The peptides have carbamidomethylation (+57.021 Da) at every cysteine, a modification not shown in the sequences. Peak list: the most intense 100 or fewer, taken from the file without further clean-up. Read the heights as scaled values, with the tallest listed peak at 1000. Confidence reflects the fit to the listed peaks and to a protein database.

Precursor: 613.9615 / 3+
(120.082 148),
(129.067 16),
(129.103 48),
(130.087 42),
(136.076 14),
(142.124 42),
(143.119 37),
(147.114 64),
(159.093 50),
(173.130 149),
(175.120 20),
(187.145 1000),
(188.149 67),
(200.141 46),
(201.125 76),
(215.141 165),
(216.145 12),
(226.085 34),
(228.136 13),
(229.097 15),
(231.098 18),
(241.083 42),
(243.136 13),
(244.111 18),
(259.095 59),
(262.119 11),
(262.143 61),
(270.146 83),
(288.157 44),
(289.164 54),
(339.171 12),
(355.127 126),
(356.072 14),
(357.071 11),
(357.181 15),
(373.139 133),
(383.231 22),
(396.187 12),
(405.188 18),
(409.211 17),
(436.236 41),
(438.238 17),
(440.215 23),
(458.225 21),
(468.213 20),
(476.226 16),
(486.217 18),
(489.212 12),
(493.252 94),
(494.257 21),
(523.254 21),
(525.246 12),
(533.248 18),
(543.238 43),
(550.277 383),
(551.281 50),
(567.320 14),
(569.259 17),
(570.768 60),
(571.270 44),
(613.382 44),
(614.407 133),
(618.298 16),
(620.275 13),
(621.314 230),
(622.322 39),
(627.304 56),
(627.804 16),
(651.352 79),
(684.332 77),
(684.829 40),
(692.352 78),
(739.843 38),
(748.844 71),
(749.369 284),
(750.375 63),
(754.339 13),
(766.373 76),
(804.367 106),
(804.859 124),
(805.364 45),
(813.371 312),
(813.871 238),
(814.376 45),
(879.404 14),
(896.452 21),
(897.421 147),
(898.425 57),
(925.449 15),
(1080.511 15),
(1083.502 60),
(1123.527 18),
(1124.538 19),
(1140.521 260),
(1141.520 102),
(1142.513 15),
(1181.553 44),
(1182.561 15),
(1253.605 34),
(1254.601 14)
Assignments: 147.11 -> y1 | 262.14 -> y2 | 409.21 -> y3 | 523.25 -> y4 | 651.35 -> y5 | 766.37 -> y6 | 897.42 -> y7 | 1083.50 -> y8 | 1140.52 -> y9 | 570.77 -> y9++ | 1253.61 -> y10 | 627.30 -> y10++ | 684.33 -> y11++ | 748.84 -> y12++ | 813.37 -> y13++ | 215.14 -> b2 | 129.10 -> y1-H2O | 130.09 -> y1-NH3 | 879.40 -> y7-H2O | 440.22 -> y7-H2O++ | 533.25 -> y8-H2O++ | 618.30 -> y10-H2O++ | 739.84 -> y12-H2O++ | 804.37 -> y13-H2O++ | 804.86 -> y13-NH3++ | 569.26 -> b5-H2O | 925.45 -> b8-H2O | 187.15 -> a2 | 200.14 -> internal NI-CO | 228.14 -> internal NI | 231.10 -> internal EE-CO | 241.08 -> internal EE-H2O | 243.14 -> internal IE | 244.11 -> internal GW | 259.10 -> internal EE | 262.12 -> internal NF | 339.17 -> internal ENI-H2O | 355.13 -> internal EEN-H2O | 357.18 -> internal ENI | 373.14 -> internal EEN | 120.08 -> immonium F | 159.09 -> immonium W | 188.15 -> a2 iso1 | 216.15 -> b2 iso1 | 571.27 -> y9++ iso1 | 627.80 -> y10++ iso1 | 684.83 -> y11++ iso1 | 805.36 -> y13-NH3++ iso1 | 813.87 -> y13++ iso1 | 814.38 -> y13++ iso2 | 898.43 -> y7 iso1 | 1141.52 -> y9 iso1 | 1254.60 -> y10 iso1
Candidate: TIEENIGWMDKNFDK (99%)
Modifications: none
Formula: C81H122N20O27S
Precursor mass error: +6.4 ppm
Intensity explained: 64%

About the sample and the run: The material is from Homo sapiens. Method used for fragmentation: HCD.